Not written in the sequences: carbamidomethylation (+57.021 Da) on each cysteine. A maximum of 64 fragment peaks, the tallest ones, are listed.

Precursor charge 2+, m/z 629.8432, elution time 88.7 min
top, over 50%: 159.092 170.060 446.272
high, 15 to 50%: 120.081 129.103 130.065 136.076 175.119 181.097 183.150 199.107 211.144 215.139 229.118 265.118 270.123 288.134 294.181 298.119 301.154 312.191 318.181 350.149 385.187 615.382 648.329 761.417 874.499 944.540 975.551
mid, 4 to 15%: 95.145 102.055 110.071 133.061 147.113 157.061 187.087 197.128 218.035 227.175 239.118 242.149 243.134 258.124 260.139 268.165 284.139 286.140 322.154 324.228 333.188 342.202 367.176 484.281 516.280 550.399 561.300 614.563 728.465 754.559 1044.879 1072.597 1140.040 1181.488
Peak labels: y1 +R 175.12, y3 +AS 333.19, y4 +L 446.27, y5 +D 561.30, y6 +S 648.33, y7 +L 761.42, y8 +L 874.50, y9 +T 975.55, y10 +P 1072.60, b2 +WP 284.14, b3 +T 385.19, b3-H2O 367.18, internal PTL-H2O 294.18, internal PTL 312.19, imm W 159.09
Peptide candidates:
  WPTLLSDLASR (confidence 99%)
Modified residues: none; Elemental formula: C57H91N15O17; Theoretical neutral mass: 1257.6717 Da; Precursor error: +0.1 ppm; Matched intensity: 39%; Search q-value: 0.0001; Protein match: Importin alpha re-exporter (CSE1, P33307)

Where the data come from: Species of origin: Saccharomyces cerevisiae. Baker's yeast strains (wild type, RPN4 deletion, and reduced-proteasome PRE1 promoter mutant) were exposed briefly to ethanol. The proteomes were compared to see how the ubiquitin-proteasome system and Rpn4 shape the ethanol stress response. Sample details: medium: YPD. Proteolysis was carried out with trypsin. For these measurements the instrument was Q Exactive HF.